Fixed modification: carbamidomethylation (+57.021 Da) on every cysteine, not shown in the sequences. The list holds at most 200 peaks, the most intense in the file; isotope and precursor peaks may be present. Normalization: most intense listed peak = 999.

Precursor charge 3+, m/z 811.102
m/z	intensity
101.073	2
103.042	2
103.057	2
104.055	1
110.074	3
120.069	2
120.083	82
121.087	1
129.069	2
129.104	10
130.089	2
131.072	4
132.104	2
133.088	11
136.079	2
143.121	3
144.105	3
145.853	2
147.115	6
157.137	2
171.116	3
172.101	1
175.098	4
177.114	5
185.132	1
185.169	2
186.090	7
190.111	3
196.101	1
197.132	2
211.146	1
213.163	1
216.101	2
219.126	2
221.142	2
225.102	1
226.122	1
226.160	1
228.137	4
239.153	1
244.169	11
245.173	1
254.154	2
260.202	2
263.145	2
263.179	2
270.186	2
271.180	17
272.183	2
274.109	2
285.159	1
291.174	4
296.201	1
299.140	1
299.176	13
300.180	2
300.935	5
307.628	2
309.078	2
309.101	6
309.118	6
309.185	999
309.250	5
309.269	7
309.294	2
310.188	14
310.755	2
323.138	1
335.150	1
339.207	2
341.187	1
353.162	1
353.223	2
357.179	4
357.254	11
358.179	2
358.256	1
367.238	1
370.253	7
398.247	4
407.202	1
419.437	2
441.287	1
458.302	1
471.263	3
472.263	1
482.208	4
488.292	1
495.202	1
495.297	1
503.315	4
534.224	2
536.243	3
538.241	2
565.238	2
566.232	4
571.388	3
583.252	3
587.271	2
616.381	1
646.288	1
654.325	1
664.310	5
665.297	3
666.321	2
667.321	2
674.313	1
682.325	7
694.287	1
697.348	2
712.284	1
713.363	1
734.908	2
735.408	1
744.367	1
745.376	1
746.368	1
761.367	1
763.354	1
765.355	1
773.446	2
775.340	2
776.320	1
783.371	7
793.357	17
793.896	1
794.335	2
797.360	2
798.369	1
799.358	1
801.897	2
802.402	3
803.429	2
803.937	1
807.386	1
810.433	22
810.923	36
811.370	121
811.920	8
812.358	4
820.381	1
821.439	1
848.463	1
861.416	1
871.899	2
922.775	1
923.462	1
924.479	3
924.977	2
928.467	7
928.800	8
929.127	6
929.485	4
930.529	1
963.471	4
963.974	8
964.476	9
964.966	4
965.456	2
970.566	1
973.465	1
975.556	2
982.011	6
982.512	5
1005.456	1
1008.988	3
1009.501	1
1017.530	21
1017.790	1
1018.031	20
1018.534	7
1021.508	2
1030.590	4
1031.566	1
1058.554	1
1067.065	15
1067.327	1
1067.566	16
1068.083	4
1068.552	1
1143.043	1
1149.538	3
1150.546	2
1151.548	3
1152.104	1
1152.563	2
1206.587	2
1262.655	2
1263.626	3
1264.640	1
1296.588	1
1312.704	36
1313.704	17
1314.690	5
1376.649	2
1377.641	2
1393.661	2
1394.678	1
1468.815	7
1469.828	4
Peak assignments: 147.12 y1 +K | 260.20 y2 +I | 357.25 y3 +P | 458.30 y4 +T | 571.39 y5 +L | 773.45 y7 +SD | 1030.59 y10 +TGV | 1468.82 y15 | 734.91 y15^2 | 803.43 y16^2 +H | 924.48 y18^2 +NQ | 982.01 y19^2 +D | 1017.53 y20^2 +A | 1067.07 y21^2 +V | 1152.10 y23^2 +GL | 186.09 b3 +GAG | 299.18 b4 +L | 398.25 b5 +V | 963.47 b10 | 221.14 y4-17^2 | 1008.99 y20-17^2 | 1058.55 y21-17^2 | 110.07 immonium H | 300.18 b4 isotope | 358.26 y3 isotope | 735.41 y15^2 isotope | 803.94 y16^2 isotope | 924.98 y18^2 isotope | 982.51 y19^2 isotope | 1018.03 y20^2 isotope | 1018.53 y20^2 2nd isotope | 1067.57 y21^2 isotope | 1469.83 y15 isotope
Peptide call: GAGLVADNQHPGGNITGVSDLTPIK, weak
Observed mass: 2430.284 Da

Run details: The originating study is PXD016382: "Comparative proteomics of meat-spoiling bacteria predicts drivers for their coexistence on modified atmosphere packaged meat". The sample: material: bacterial cells; medium: meat simulation medium; time: exponential growth phase. The protease used was trypsin. Instrument used: Q Exactive HF-X. Fragmentation used: HCD.